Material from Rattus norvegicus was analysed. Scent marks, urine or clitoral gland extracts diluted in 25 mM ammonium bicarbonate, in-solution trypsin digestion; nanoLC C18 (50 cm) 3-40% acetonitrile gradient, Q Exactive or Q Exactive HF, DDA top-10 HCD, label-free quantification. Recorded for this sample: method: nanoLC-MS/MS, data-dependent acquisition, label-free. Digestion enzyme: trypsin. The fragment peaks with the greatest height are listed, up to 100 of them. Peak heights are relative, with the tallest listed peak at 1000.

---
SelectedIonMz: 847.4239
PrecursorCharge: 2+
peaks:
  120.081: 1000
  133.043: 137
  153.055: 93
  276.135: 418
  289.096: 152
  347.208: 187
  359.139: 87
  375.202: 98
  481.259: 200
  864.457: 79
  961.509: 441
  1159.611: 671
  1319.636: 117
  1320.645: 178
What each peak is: 864.457 (y7+), 961.509 (y8+ +P), 481.259 (y8++), 1159.611 (y10+ +PT), 1319.636 (y11+ +C[+57.0215]), 276.135 (b3+ +AGF), 375.202 (b4+ +V), 347.208 (a4+), 359.139 (internal-C[+57.0215]PT), 120.081 (imm(F)), 133.043 (imm(C(cam))), 1320.645 (y11+ iso1)
Likeliest peptide: AGFVC[+57.0215]PTPPYQSLTR - fairly high
Theoretical neutral mass: 1692.8294 Da | Precursor error: +2.3 ppm | Matched intensity: 94% | Cleavages seen: 5 of 14 | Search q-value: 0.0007 | Source protein: Lactoperoxidase (Lpo, A0ABK0KX43) | Location: 334-348 | Species: Rattus norvegicus | Order not fixed by the main ion series: A1-F3, P6-T7, P9-R15